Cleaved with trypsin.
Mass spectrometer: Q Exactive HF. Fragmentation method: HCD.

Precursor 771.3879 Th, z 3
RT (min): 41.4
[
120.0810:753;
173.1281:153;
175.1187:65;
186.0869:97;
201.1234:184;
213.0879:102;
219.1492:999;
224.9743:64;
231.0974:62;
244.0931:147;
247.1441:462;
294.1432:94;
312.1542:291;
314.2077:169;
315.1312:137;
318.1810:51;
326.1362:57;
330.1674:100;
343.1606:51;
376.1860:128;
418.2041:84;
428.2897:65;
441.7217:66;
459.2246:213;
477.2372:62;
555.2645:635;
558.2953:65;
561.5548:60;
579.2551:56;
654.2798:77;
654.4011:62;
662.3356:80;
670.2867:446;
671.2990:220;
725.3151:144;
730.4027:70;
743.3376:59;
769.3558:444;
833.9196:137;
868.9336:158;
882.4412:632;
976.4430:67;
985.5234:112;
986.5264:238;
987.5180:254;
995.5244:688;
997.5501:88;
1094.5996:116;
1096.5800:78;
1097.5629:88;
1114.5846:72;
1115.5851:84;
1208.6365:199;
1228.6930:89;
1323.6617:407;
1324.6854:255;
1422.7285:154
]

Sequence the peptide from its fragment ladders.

The 3+ precursor at m/z 771.3879 corresponds to a neutral mass of 2311.142 Da.

y series (read from the C-terminus; start 19.018, water plus a proton):
y1 175.1187: +156.1009 = R
y3 418.2041: +243.0854 = tentatively D + Q, or E + N, or G + W, order unknown
y4 555.2645: +137.0604 = H
y5 670.2867: +115.0222 = D
y6 769.3558: +99.0691 = V
y7 882.4412: +113.0854 = L/I
y8 995.5244: +113.0832 = L/I
y9 1094.5996: +99.0752 = V
y10 1208.6365: +114.0369 = N
y11 1323.6617: +115.0252 = D
y12 1422.7285: +99.0668 = V
Difference between MH+ and the last y ion: 889.42 = a gap (residues unknown)

Starting from a proton (1.007), the b series reads from the N-terminus:
b2 247.1441: +246.1368 = tentatively F + V, order unknown
b3 376.1860: +129.0419 = E
b4 477.2372: +101.0512 = T

The complement of y 1422.7285 lies 413.19 from b 477.2372: a gap (residues unknown)

The steps fix <gap 246.1368>ET<gap 413.19>VDNVLLVDH<gap 243.0854>R, where a mass stands for residues that they leave open. Leu and Ile weigh the same, so both are written L.

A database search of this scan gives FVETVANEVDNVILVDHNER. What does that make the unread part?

The gap of 246.1368 is FV, calculated 246.137.
The gap of 413.19 is VANE, calculated 413.191.
The gap of 243.0854 is NE, calculated 243.086.
The whole peptide comes to 2311.144 Da, against 2311.142 measured.

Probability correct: 99%
Ions assigned: 120.0810 = imm. F, 173.1281 = int TV-CO, 175.1187 = y1, 186.0869 = int AN, 201.1234 = int TV, 213.0879 = int ET-H2O, 219.1492 = a2, 231.0974 = int ET, 244.0931 = int NE, 247.1441 = b2, 312.1542 = int VET-H2O, 315.1312 = int ANE, 330.1674 = int VET, 343.1606 = int NEV, 376.1860 = b3, 418.2041 = y3, 441.7217 = y7++, 459.2246 = b4-H2O, 477.2372 = b4, 555.2645 = y4, 558.2953 = b5-H2O, 662.3356 = y11++, 670.2867 = y5, 769.3558 = y6, 868.9336 = y15++, 882.4412 = y7, 995.5244 = y8, 1094.5996 = y9, 1208.6365 = y10, 1323.6617 = y11, 1422.7285 = y12